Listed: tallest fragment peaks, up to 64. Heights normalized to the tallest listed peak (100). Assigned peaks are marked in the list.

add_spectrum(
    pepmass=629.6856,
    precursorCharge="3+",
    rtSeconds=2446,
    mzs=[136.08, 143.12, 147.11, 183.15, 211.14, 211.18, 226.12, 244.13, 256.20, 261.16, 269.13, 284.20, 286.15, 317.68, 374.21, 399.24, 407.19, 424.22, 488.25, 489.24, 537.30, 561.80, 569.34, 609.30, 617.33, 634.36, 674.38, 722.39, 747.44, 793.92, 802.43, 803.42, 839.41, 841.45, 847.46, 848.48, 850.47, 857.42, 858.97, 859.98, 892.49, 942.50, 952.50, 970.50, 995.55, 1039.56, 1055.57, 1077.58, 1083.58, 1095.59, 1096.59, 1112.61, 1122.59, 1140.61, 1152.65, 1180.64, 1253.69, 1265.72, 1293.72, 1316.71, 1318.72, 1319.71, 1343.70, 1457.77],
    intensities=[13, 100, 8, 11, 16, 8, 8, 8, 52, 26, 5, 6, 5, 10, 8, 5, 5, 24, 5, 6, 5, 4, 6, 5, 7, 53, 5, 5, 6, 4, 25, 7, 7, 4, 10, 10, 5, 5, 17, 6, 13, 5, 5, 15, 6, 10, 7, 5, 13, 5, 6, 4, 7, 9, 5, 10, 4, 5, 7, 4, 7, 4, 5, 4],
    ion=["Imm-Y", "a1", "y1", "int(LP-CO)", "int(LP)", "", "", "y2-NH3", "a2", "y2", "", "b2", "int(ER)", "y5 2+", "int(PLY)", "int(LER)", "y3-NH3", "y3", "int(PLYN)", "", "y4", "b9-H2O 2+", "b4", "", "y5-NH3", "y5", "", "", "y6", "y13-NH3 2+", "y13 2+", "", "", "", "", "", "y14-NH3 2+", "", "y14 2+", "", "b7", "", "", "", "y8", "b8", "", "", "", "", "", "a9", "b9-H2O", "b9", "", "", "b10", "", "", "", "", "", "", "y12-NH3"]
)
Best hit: [Carbamidomethyl]-LLERPPEFTLPLYNK
Confidence in the match: 0.80
Neutral mass: 1886.035 Da

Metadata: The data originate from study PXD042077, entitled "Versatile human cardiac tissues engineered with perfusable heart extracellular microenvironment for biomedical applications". Sample origin: Sus scrofa domesticus. The sample: material: decellularized heart extracellular matrix hydrogel. The protein sample was treated with trypsin for digestion. Acquisition: HCD on Q Exactive HF.